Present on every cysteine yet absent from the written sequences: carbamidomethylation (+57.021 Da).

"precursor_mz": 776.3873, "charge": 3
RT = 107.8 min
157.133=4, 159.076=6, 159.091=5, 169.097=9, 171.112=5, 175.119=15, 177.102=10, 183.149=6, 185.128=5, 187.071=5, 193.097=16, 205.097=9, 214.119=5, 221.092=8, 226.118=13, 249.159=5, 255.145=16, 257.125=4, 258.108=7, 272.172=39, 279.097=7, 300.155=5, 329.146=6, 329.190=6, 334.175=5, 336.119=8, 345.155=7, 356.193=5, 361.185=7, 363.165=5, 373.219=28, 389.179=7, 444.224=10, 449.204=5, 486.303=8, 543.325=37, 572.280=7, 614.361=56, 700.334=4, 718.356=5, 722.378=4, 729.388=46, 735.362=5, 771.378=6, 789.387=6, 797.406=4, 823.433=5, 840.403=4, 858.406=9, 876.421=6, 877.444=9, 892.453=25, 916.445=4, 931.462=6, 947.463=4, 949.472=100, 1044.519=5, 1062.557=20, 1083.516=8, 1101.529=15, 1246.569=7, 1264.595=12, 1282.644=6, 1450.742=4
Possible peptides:
* GFGTVGAQASPAGYLGYDAGLTPR picked at isotope +1 [90%]
Modifications: none | Formula: C104H156N28O33 | Matched intensity: 85% | Precursor neutral mass: 2326.140 Da (M+1 peak) | Order not fixed by the main ion series: G1-F2, G3-T4, V5-Q8, P11-A12
Assignments:
  175.119 y_1
  272.172 y_2
  373.219 y_3
  486.303 y_4
  543.325 y_5
  614.361 y_6
  729.388 y_7
  892.453 y_8
  949.472 y_9
  1062.557 y_10
  1282.644 y_12
  1450.742 y_14
  205.097 b_2
  363.165 b_4
  718.356 b_8
  789.387 b_9
  876.421 b_10
  1044.519 b_12
  1101.529 b_13
  1264.595 b_14
  255.145 y_2-NH3
  356.193 y_3-NH3
  931.462 y_9-H2O
  345.155 b_4-H2O
  444.224 b_5-H2O
  572.280 b_7-H2O
  700.334 b_8-H2O
  771.378 b_9-H2O
  858.406 b_10-H2O
  1083.516 b_13-H2O
  177.102 a_2
  159.076 int GT
  169.097 int PA
  171.112 int LG
  187.071 int DA
  193.097 int GY-CO
  221.092 int GY
  226.118 int PAG
  257.125 int GAQ
  279.097 int YD
  334.175 int GYL
  336.119 int GYD
  389.179 int PAGY
  449.204 int LGYD

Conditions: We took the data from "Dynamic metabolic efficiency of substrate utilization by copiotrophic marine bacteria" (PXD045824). The study's record names Alteromonas macleodii and Ruegeria pomeroyi DSS-3. Sample conditions: strain: DSS-3; material: cells; medium: acetate. enzyme=trypsin. Instrument of acquisition: Orbitrap Fusion.